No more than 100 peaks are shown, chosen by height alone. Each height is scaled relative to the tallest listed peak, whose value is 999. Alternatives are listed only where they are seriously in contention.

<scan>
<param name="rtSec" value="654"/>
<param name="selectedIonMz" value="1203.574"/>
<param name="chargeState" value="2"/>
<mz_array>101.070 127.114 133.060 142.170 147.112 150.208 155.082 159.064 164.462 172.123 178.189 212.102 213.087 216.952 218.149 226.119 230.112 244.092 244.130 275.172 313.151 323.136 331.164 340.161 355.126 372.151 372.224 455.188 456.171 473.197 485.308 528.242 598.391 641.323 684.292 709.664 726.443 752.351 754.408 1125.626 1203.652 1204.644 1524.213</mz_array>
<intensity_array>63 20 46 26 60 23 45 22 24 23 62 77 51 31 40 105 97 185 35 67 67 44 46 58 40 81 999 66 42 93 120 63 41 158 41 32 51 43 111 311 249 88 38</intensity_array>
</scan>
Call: DQQTQTSFSEEPQSSQLLPGAK
How sure: very high
Modified residues: none | Intensity explained: 73% | Backbone bonds with an ion: 11 of 21 | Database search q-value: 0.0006 | Neutral mass: 2405.133 Da
Fragment ions:
- Imm-Q, 101.070
- y1, 147.112
- internal PG, 155.082
- internal QT-H2O, 212.102
- y2, 218.149
- internal PQ, 226.119
- internal QT, 230.112
- b2, 244.092
- y3, 275.172
- internal PQS, 313.151
- b3-NH3, 355.126
- b3, 372.151
- y4, 372.224
- b4-H2O, 455.188
- b4-NH3, 456.171
- b4, 473.197
- y5, 485.308
- internal PQSSQ, 528.242
- y6, 598.391
- internal PQSSQL, 641.323
- b6-H2O, 684.292
- y7, 726.443
- y11, 1125.626

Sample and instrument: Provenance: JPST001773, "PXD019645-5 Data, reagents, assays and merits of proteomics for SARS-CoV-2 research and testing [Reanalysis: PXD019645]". The sample was digested using trypsin. Source instrument: Orbitrap Fusion Lumos.